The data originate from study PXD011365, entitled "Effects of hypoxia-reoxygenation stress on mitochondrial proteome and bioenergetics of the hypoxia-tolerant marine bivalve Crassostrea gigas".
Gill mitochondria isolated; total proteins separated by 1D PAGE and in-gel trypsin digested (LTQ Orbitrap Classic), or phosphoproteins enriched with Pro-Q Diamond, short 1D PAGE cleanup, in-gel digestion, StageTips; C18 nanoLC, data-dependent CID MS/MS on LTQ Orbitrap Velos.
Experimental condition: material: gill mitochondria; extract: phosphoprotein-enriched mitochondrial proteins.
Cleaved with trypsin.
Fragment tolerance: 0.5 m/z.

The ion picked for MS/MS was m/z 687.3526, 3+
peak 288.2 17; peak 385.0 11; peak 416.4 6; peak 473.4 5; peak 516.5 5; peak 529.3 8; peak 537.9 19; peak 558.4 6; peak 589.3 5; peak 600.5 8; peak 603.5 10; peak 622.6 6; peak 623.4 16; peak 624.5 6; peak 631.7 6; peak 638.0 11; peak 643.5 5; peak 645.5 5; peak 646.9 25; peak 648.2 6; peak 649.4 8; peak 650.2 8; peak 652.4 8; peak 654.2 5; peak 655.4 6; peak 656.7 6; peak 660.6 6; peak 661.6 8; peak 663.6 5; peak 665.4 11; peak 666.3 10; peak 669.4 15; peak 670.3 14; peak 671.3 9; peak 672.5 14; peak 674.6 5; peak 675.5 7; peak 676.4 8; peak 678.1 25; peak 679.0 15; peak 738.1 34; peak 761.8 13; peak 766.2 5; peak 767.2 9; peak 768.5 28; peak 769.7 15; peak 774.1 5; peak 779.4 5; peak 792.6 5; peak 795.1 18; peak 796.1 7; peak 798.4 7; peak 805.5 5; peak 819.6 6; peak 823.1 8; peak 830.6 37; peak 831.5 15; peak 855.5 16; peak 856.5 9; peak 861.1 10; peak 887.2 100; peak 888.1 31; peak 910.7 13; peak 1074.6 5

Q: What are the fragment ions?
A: {"y2": 288.2, "y7++": 385.0, "y3": 416.4, "b9++": 473.4, "y4": 529.3, "y10++": 558.4, "y5": 600.5, "b11++": 603.5, "b12-H2O++": 638.0, "b12++": 646.9, "y12-H2O++": 672.5, "y7": 768.5, "y7 M+1": 769.7, "b8": 798.4, "b16++": 823.1, "y8": 855.5, "y8 M+1": 856.5, "b17++": 887.2}

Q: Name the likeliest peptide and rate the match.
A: {"ALKEAADVM[Oxidation]MESPAAIQLR": "highly likely", "ALKEAADVMM[Oxidation]ESPAAIQLR": "less likely"}